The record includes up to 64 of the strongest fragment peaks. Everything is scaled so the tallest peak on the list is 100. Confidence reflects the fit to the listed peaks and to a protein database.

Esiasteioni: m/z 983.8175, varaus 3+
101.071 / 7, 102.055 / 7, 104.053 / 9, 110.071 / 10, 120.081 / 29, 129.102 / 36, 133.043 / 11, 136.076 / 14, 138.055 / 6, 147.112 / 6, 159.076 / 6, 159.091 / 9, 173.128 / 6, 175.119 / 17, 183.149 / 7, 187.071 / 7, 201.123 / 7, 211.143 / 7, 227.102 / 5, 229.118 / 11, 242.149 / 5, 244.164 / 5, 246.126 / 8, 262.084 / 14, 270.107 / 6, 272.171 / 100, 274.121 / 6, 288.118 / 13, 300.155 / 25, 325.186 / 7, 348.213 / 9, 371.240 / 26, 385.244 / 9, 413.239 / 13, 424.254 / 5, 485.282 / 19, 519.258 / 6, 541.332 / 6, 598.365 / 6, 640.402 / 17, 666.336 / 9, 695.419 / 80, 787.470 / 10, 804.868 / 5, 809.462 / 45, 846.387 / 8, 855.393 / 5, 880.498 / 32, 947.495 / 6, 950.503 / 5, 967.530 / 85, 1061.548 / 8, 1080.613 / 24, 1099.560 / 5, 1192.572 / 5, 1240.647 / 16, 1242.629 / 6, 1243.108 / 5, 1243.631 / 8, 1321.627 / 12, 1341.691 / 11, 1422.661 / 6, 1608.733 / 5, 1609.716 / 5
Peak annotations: y2 (272.171); y9 (967.530); y6 (695.419); y7 (809.462); y8 (880.498); imm(F) (120.081); y3 (371.240); b3 (300.155); y10 (1080.613); y4 (485.282); b6 (640.402); y1 (175.119); y11 (1240.647); int(TC[+57.0215]) (262.084); int(ETG) (288.118); b4 (413.239); b11 (1321.627); y12 (1341.691); b2 (229.118); imm(C(cam)) (133.043); b7 (787.470); a4 (385.244); imm(M) (104.053); y6++ (348.213); b15-H2O++ (846.387); b9 (1061.548); int(C[+57.0215]I-CO) (246.126); int(DA) (187.071); int(NPL) (325.186); int(PL-CO) (183.149); imm(E) (102.055); int(PL) (211.143); a2 (201.123); b8 (947.495); int(C[+57.0215]I) (274.121); int(TG) (159.076); int(ETG-H2O) (270.107); b5 (541.332); b12 (1422.661); y5 (598.365); b10 (1192.572); b15++ (855.393); int(PLNV) (424.254); b14 (1608.733); y9-NH3 (950.503); b14++ (804.868)
Matches: {"LDAIKVFC[+57.0215]NMETGETC[+57.0215]ISANPLNVPR": "almost certain, 99%"}
PTMs: carbamidomethylation on C8 and carbamidomethylation on C16
Theoretical neutral mass: 2948.4194 Da
Precursor error: +3.8 ppm
Intensity explained: 84%
Taxon: Homo sapiens
Neutral mass: 2948.431 Da

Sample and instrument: Sample from Homo sapiens. Proteins were subjected to digestion with trypsin. Tandem mass spectra were obtained by HCD.